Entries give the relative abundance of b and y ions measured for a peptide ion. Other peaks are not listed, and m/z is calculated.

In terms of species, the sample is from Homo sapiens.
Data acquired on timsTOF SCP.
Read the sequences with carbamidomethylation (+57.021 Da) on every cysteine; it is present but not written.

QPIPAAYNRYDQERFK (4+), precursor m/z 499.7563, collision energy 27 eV
436.255;510 (b4)
628.313;586 (y9^2)
709.844;999 (y10^2)
745.363;627 (y11^2)
780.881;344 (y12^2)

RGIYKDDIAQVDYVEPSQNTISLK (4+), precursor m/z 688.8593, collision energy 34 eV
347.229;602 (y3)
490.277;323 (b4)
494.277;999 (y9^2)
516.777;495 (b9^2)
558.798;508 (y10^2)
561.361;102 (y5)
580.807;475 (b10^2)
675.404;500 (y6)
687.854;602 (b12^2)
689.864;172 (y12^2)
747.378;307 (y13^2)
769.386;237 (b13^2)
796.912;503 (y14^2)
803.462;319 (y7)
883.441;413 (b15^2)
890.494;37 (y8)
987.547;242 (y9)
1116.589;225 (y10)

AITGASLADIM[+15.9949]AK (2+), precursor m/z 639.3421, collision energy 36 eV
218.150;403 (y2)
286.176;773 (b3)
343.198;497 (b4)
365.185;375 (y3)
414.235;425 (b5)
478.269;237 (y4)
501.267;375 (b6)
593.296;933 (y5)
664.333;447 (y6)
777.417;999 (y7)
800.415;546 (b9)
864.450;486 (y8)
935.487;348 (y9)
992.508;160 (y10)
1093.556;160 (y11)